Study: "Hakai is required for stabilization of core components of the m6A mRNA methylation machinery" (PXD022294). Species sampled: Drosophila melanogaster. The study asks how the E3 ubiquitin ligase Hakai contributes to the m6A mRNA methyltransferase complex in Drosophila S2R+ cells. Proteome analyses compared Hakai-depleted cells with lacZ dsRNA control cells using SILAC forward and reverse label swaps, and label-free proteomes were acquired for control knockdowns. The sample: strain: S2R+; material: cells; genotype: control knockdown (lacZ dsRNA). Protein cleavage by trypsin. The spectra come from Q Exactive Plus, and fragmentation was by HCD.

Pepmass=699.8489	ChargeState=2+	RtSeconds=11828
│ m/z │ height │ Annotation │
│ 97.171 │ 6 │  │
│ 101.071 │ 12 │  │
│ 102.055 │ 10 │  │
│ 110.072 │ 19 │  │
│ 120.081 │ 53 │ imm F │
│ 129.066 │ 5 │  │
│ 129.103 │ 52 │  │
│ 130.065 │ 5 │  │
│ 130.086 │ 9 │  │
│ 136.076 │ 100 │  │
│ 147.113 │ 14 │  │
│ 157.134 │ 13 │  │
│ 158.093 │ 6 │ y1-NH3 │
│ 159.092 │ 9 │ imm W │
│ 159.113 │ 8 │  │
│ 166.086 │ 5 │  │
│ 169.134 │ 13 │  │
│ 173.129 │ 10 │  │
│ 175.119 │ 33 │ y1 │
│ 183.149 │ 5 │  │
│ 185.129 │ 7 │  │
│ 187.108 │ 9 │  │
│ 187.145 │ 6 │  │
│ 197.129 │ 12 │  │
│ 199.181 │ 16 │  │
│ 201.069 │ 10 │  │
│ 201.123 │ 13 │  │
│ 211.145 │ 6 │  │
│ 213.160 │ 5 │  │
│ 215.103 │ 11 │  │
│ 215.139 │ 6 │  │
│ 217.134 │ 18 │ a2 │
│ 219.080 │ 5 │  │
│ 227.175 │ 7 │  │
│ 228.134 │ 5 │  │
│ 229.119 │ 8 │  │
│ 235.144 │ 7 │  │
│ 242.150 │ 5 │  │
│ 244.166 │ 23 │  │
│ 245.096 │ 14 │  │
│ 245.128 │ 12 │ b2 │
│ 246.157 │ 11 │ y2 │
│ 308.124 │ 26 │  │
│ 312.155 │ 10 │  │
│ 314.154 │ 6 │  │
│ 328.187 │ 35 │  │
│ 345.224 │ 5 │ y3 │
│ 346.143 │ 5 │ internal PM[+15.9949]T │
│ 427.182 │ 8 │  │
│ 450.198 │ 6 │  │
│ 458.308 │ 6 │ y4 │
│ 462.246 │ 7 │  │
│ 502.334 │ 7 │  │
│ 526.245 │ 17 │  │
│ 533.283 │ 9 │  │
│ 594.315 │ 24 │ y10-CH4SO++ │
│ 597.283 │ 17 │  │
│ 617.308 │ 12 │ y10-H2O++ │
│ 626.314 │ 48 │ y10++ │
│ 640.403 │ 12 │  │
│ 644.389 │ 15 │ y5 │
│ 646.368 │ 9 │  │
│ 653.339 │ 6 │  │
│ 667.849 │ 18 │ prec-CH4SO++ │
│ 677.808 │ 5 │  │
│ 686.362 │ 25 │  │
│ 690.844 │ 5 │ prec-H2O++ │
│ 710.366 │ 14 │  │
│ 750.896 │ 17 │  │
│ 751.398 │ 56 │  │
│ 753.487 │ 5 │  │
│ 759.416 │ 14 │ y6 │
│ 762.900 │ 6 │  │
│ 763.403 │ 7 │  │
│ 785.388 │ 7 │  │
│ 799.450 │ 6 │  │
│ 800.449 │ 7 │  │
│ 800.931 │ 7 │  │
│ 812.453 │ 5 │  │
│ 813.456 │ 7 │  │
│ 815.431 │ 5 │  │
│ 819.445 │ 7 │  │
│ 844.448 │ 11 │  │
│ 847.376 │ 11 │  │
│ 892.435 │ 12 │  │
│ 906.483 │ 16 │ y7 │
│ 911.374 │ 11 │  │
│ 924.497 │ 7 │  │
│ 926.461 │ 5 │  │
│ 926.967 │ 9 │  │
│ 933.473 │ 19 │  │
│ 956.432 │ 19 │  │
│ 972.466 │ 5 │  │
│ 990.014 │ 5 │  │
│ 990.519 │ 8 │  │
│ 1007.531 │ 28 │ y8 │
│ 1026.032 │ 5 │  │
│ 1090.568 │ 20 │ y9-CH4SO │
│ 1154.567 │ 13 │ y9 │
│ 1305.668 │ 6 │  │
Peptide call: FPM[+15.9949]TFDWIVAR (0.99)
Modifications: oxidation on M3
Formula: C67H95N15O16S
Theoretical neutral mass: 1397.6802 Da
Error: +2.2 ppm
Explained intensity: 28%
Cleavages seen: 10 of 10
Species: Drosophila melanogaster
Order not shown by the fragments: none